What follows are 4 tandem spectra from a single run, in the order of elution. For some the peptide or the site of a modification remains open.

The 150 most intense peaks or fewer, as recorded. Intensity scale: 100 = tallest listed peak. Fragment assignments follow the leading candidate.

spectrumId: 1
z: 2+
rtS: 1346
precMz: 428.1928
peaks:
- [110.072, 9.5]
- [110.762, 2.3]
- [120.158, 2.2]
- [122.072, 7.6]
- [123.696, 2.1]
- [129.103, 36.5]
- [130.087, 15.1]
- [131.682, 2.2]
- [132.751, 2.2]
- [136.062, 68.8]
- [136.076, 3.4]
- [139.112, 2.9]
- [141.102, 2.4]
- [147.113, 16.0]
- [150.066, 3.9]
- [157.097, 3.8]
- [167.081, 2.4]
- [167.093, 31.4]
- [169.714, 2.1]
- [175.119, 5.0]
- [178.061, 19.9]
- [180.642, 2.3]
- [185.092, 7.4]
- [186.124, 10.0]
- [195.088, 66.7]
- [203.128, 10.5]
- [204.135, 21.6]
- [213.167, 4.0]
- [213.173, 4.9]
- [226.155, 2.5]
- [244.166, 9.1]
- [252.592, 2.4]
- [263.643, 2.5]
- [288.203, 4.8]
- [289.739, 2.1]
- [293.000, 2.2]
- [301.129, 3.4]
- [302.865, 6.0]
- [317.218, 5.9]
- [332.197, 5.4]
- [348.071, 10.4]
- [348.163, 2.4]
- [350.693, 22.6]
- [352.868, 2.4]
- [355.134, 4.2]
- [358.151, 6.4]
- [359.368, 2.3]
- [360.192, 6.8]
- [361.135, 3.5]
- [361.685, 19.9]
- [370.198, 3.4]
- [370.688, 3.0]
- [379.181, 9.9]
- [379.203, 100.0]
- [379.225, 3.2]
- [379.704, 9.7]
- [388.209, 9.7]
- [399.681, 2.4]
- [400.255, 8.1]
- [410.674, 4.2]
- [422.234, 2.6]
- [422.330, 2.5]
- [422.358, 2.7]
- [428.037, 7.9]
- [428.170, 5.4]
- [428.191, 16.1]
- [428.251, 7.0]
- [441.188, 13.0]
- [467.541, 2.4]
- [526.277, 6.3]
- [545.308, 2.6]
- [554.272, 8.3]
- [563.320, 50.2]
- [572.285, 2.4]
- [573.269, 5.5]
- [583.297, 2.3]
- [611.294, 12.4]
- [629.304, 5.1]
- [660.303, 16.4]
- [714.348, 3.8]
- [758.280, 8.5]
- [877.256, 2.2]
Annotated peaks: y1 at 147.113; y2 at 204.135; y3 at 317.218; y6++ at 399.681; b2 at 195.088; b3 at 358.151; y1-H2O at 129.103; y1-NH3 at 130.087; y2-H2O at 186.124; y4-H3PO4 at 400.255; y5-H3PO4 at 563.320; y6-H3PO4++ at 350.693; b4-H3PO4 at 441.188; b5-H3PO4 at 554.272; b6-H3PO4 at 611.294; a2 at 167.093; precursor-H3PO4++ at 379.203; precursor++ at 428.191; int. HY at 301.129; imm. H at 110.072; imm. Y at 136.076; precursor-H3PO4++ 13C at 379.704
Peptide: GHYT[+79.9663]IGK - secure
Calculated mass: 854.3688 Da; Bonds covered: 6 of 6

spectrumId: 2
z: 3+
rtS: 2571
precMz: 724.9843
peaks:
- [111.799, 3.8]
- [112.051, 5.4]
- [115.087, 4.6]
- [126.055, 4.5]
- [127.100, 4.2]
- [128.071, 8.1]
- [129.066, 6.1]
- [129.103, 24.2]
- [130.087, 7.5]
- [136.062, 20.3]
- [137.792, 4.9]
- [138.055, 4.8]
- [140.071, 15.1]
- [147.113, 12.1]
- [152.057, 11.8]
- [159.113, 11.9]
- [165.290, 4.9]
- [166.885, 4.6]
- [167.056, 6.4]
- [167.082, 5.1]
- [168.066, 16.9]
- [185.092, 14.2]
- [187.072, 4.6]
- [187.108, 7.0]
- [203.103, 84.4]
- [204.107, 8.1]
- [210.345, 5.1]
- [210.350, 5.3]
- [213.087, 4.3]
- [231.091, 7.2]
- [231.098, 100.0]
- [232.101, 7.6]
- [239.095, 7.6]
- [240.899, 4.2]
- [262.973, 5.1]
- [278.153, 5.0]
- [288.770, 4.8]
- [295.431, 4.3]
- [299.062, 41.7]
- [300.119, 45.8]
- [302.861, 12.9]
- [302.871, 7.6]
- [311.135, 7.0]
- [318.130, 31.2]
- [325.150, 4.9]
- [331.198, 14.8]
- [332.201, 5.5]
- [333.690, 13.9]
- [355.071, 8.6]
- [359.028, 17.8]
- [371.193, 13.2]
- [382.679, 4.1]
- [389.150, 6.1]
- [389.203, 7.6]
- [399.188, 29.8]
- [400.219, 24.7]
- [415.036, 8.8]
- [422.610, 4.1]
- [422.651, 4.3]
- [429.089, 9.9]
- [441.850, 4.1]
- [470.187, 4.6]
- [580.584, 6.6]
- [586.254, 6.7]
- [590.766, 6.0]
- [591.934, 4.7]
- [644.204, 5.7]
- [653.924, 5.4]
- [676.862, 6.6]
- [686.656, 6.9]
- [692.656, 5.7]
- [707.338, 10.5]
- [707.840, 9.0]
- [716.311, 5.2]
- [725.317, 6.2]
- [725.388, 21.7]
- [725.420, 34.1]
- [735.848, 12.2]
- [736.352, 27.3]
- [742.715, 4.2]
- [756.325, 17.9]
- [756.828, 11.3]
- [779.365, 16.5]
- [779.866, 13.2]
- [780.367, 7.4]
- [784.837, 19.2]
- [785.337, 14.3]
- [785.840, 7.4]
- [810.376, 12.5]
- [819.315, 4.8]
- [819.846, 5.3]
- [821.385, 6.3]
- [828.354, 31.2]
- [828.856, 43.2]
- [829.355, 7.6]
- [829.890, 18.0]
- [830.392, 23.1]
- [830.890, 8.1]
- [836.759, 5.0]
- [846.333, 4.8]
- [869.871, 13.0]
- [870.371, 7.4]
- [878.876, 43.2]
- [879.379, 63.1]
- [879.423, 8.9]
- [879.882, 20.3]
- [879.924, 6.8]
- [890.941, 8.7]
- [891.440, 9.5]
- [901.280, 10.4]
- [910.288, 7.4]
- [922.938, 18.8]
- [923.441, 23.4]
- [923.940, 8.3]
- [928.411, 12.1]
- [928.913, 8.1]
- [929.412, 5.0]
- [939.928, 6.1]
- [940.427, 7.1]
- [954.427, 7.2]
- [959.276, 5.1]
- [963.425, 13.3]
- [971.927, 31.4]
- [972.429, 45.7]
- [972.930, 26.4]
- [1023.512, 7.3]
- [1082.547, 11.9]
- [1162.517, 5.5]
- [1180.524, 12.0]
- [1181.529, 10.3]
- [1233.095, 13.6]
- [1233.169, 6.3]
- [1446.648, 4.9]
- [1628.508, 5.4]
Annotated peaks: y1 at 147.113; y3 at 331.198; y7 at 810.376; y9 at 954.427; y11 at 1180.524; y11++ at 590.766; y14++ at 756.325; y15++ at 784.837; y16++ at 828.354; y17++ at 878.876; y18++ at 928.411; y19++ at 971.927; b2 at 231.098; b3 at 318.130; y1-H2O at 129.103; y1-NH3 at 130.087; y4-H3PO4 at 400.219; y11-H3PO4 at 1082.547; y11-H2O at 1162.517; y14-H3PO4++ at 707.338; y15-H3PO4++ at 735.848; y16-H3PO4++ at 779.365; y16-NH3++ at 819.846; y17-H3PO4++ at 829.890; y17-H2O++ at 869.871; y18-H3PO4++ at 879.423; y19-H3PO4++ at 922.938; y19-CH4SO++ at 939.928; b2-H2O at 213.087; b3-H2O at 300.119; b4-H2O at 399.188; a2 at 203.103; int. SV-CO at 159.113; int. SP-H2O at 167.082; int. SP at 185.092; int. EG at 187.072; int. SV at 187.108; int. SGPM[+15.9949] at 389.150; a2 13C at 204.107; b2 13C at 232.101; y3 13C at 332.201; y14-H3PO4++ 13C at 707.840; y14++ 13C at 756.828; y16-H3PO4++ 13C at 779.866; y16-H3PO4++ 13C2 at 780.367; y15++ 13C at 785.337; y15++ 13C2 at 785.840; y16++ 13C at 828.856; y16++ 13C2 at 829.355; y17-H3PO4++ 13C at 830.392; y17-H3PO4++ 13C2 at 830.890; y17-H2O++ 13C at 870.371; y17++ 13C at 879.379; y17++ 13C2 at 879.882; y18-H3PO4++ 13C at 879.924; y19-H3PO4++ 13C at 923.441; y19-H3PO4++ 13C2 at 923.940; y18++ 13C at 928.913; y18++ 13C2 at 929.412; y19-CH4SO++ 13C at 940.427; y19++ 13C at 972.429; y19++ 13C2 at 972.930; y11 13C at 1181.529
Peptide: TESVTSGPM[+15.9949]SPEGSPSKS[+79.9663]PSK - probable
Calculated mass: 2171.9294 Da; Bonds covered: 11 of 20; Organism: Homo sapiens

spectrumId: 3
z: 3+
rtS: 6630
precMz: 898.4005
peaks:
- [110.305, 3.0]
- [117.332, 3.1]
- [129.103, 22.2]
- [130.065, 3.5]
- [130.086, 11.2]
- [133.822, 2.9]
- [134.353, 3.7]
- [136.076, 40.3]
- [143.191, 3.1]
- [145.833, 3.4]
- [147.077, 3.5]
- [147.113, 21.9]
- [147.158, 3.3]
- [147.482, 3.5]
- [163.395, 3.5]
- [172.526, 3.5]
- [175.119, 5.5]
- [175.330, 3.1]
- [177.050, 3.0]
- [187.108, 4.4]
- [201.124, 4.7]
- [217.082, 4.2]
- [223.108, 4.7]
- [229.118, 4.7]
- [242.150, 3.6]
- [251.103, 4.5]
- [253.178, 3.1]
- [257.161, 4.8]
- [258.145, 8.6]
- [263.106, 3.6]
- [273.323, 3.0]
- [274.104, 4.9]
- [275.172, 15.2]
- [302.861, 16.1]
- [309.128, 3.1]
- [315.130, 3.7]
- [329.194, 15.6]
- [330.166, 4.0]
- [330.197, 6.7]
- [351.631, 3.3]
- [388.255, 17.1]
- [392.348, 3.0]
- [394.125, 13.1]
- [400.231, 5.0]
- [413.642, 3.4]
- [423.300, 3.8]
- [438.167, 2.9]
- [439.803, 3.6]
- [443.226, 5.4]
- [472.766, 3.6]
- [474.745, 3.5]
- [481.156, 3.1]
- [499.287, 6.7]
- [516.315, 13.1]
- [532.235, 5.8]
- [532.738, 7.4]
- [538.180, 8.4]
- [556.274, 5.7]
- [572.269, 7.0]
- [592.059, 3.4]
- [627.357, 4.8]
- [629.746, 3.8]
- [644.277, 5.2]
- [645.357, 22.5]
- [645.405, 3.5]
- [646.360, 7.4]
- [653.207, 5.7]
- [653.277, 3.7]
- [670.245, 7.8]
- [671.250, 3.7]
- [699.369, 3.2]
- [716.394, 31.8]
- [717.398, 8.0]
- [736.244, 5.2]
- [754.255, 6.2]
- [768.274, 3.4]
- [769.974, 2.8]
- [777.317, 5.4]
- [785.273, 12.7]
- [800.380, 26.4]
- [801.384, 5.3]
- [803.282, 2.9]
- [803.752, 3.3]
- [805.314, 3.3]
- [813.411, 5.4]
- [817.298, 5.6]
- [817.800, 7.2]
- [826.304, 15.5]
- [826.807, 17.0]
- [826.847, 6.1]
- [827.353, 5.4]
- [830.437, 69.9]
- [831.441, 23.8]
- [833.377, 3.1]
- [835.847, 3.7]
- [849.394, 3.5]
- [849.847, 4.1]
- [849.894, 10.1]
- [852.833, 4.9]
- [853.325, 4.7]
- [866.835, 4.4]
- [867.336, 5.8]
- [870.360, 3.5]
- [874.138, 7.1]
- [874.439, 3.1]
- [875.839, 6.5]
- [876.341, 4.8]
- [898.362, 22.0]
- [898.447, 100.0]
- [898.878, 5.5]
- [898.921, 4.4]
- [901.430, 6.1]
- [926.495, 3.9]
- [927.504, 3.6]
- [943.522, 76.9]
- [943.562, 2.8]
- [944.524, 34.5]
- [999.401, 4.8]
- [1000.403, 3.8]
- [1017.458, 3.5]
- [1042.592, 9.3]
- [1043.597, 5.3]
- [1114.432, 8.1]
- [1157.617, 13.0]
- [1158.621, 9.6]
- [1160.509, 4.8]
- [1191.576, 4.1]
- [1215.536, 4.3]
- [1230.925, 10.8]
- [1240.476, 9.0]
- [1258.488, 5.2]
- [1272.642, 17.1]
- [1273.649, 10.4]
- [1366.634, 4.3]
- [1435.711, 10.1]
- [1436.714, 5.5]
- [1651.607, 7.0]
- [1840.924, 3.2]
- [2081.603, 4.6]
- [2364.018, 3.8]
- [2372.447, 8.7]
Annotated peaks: y1 at 147.113; y2 at 275.172; y3 at 388.255; y4 at 516.315; y5 at 645.357; y6 at 716.394; y7 at 830.437; y8 at 943.522; y9 at 1042.592; y10 at 1157.617; y11 at 1272.642; y12 at 1435.711; b6 at 670.245; b7 at 785.273; b9 at 999.401; b10 at 1114.432; b12 at 1258.488; b12++ at 629.746; b15 at 1651.607; b15++ at 826.304; b16++ at 875.839; y1-H2O at 129.103; y1-NH3 at 130.086; y2-H2O at 257.161; y2-NH3 at 258.145; y4-NH3 at 499.287; y6-NH3 at 699.369; y7-NH3 at 813.411; y8-NH3 at 926.495; b5-H3PO4 at 443.226; b6-H3PO4 at 572.269; b8-H3PO4 at 800.380; b9-H3PO4 at 901.430; b12-H3PO4 at 1160.509; b12-H2O at 1240.476; b15-H3PO4++ at 777.317; b15-H2O++ at 817.298; b16-H3PO4++ at 826.847; b16-H2O++ at 866.835; a2 at 147.077; int. DL-CO at 201.124; int. TD at 217.082; int. SY-CO at 223.108; int. DL at 229.118; int. QL at 242.150; int. SY at 251.103; int. TDG at 274.104; int. NAE at 315.130; int. DLT at 330.166; int. YDD at 394.125; int. SYDD at 481.156; imm. Y at 136.076; y5 13C at 646.360; b6 13C at 671.250; y6 13C at 717.398; b8-H3PO4 13C at 801.384; b15-H2O++ 13C at 817.800; b15++ 13C at 826.807; b16-H3PO4++ 13C at 827.353; y7 13C at 831.441; b16-H2O++ 13C at 867.336; b16++ 13C at 876.341; y8-NH3 13C at 927.504; y8 13C at 944.524; b9 13C at 1000.403; y9 13C at 1043.597; y10 13C at 1158.621; y11 13C at 1273.649; y12 13C at 1436.714
Peptide: SSKS[+79.9663]AEDLTDGSYDDVLNAEQLQK - uncertain / SS[+79.9663]KSAEDLTDGSYDDVLNAEQLQK - uncertain / S[+79.9663]SKSAEDLTDGSYDDVLNAEQLQK - outside chance
Too few site-determining ions to place the modification firmly.

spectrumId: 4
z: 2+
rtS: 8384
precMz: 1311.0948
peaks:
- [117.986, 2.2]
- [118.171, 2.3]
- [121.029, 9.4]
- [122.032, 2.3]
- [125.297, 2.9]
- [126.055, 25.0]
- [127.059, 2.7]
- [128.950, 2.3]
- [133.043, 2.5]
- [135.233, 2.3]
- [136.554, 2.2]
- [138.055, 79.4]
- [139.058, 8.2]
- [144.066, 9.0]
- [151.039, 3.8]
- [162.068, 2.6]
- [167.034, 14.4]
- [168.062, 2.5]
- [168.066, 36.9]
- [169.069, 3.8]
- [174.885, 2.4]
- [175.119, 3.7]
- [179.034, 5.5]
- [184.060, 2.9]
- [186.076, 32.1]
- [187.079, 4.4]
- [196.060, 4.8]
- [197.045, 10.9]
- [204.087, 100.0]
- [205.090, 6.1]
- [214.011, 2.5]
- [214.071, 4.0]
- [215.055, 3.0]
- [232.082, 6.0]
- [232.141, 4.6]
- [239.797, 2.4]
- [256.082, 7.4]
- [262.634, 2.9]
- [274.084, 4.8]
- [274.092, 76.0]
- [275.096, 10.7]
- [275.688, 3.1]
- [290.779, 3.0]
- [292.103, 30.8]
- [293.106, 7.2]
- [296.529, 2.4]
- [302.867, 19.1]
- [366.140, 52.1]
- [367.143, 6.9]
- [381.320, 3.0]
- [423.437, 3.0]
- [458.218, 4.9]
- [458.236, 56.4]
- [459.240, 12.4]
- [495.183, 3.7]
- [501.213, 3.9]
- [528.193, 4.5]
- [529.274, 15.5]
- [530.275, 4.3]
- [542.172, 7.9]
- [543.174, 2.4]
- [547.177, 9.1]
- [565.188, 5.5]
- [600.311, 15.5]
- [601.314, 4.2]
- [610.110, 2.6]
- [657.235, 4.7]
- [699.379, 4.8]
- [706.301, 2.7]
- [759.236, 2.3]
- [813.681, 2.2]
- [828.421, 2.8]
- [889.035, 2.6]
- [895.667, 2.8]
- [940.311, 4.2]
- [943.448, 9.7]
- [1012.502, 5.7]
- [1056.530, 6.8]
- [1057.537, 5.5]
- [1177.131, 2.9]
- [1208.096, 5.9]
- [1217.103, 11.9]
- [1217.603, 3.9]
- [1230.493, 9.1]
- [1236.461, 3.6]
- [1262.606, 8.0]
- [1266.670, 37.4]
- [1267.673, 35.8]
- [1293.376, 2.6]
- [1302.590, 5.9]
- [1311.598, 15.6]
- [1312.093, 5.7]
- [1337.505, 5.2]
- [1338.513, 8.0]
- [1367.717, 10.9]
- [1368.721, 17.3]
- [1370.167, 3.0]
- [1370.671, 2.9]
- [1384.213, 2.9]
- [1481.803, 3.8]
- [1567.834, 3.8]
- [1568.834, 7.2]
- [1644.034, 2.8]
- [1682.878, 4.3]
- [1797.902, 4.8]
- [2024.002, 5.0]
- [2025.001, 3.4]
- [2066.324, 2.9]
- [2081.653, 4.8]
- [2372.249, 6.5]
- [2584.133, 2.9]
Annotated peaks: y1 at 175.119; y2 at 232.141; y4 at 458.236; y5 at 529.274; y6 at 600.311; y7 at 699.379; y8 at 828.421; y9 at 943.448; y10 at 1056.530; y12 at 1266.670; y13 at 1367.717; y15 at 1567.834; b8 at 940.311; b5-H3PO4 at 501.213; b11-H2O at 1236.461; b12-H2O at 1337.505; precursor-NH3++ at 1302.590; imm. C(cam) at 133.043; y4 13C at 459.240; y5 13C at 530.275; y6 13C at 601.314; y10 13C at 1057.537; y12 13C at 1267.673; b12-H2O 13C at 1338.513; y13 13C at 1368.721
Peptide: TGLC[+57.0215]S[+79.9663]PEDNSLTPLLDEVAAPEGR - favoured / T[+79.9663]GLC[+57.0215]SPEDNSLTPLLDEVAAPEGR - outside chance
Too few site-determining ions to place the modification firmly.
Organism: Homo sapiens

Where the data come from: Species sampled: Homo sapiens. Sample details: material: brain tissue, entorhinal cortex; clinical group: Alzheimer's disease (Braak stage III-IV); extract: Fe(III)-IMAC phosphopeptide enrichment. Proteins were digested with trypsin. Mass spectrometer Q Exactive HF, fragmentation HCD.